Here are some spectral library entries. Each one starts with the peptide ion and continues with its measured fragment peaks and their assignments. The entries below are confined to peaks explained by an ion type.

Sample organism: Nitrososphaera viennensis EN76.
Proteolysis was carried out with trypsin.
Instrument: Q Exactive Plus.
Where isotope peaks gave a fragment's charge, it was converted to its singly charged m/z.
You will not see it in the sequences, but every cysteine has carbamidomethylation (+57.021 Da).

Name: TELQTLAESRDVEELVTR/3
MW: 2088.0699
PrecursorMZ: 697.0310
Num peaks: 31
175.118 6 y1
197.128 2 int. TL-H2O
203.103 49 a2
212.103 2 int. QT-H2O
213.087 3 b2-H2O
215.139 3 int. TL
230.113 1 int. QT
231.098 81 b2
242.149 11 int. LQ
259.141 2 y2-NH3
276.166 2 y2
325.185 1 int. LQT-H2O
326.170 4 b3-H2O
343.197 4 int. LQT
344.181 8 b3
488.318 6 y4
555.277 1 b5-H2O
617.362 5 y5
746.400 3 y6
845.469 3 y7
1203.632 16 y10
1332.675 8 y11
1403.711 40 y12
1516.794 33 y13
1617.844 98 y14
1727.880 29 y15-H2O
1745.903 74 y15
1840.975 6 y16-H2O
1858.987 100 y16
1970.013 3 y17-H2O
1988.022 4 y17
Probability correct: 99%

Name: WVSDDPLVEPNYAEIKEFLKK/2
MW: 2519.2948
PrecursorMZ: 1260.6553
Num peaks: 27
183.150 3 int. PL-CO
211.144 9 int. PL
258.161 25 a2
275.206 7 y2
286.155 23 b2
310.213 11 int. PLV
326.172 3 int. DPL
373.188 2 b3
415.146 2 int. SDDP
439.257 10 int. PLVE
488.213 3 b4
535.363 2 y4
603.242 13 b5
664.397 3 y5
792.500 4 y6
813.379 8 b7
912.449 7 b8
913.453 8 b8 iso1
1041.482 9 b9
1461.813 4 y12-H2O
1462.784 4 y12-NH3
1479.824 100 y12
1590.844 9 y13-H2O
1608.865 70 y13
1707.936 9 y14
1918.059 55 y16
2520.298 35 precursor
Probability correct: 99%